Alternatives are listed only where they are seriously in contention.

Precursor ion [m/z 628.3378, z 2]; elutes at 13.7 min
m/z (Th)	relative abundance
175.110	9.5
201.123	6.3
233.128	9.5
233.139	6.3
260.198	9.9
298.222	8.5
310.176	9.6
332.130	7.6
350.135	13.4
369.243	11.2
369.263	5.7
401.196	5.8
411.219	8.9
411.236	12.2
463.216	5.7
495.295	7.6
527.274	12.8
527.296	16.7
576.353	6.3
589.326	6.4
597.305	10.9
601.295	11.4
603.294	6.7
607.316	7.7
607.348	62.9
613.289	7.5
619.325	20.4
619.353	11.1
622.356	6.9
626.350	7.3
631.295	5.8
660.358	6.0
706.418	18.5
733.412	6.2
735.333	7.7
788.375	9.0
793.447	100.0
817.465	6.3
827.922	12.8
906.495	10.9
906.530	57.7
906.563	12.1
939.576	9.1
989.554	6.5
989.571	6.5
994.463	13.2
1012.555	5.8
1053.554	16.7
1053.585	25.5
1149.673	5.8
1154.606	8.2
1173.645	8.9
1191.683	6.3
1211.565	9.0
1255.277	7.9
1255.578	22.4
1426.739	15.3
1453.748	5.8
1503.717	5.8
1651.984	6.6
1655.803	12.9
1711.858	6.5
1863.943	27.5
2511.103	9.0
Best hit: TTM(+15.99)ISVPVTYK
Est. probability: 99%
Intensity explained: 45%; Backbone bonds with an ion: 8 of 10; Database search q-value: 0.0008; Observed mass: 1254.661 Da
Peak assignments: a2 175.11 | int(IS) 201.12 | y2 310.18 | b3-H2O 332.13 | b3 350.14 | y3 411.22 | b4 463.22 | y9²⁺ 527.30 | y5-H2O 589.33 | y5 607.35 | parent-H2O²⁺ 619.33 | y6 706.42 | y7 793.45 | y8 906.53 | y9-CH4SO 989.57 | y9 1053.55 | y10 1154.61

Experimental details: Proteins were digested with trypsin. The data come from Q Exactive HF.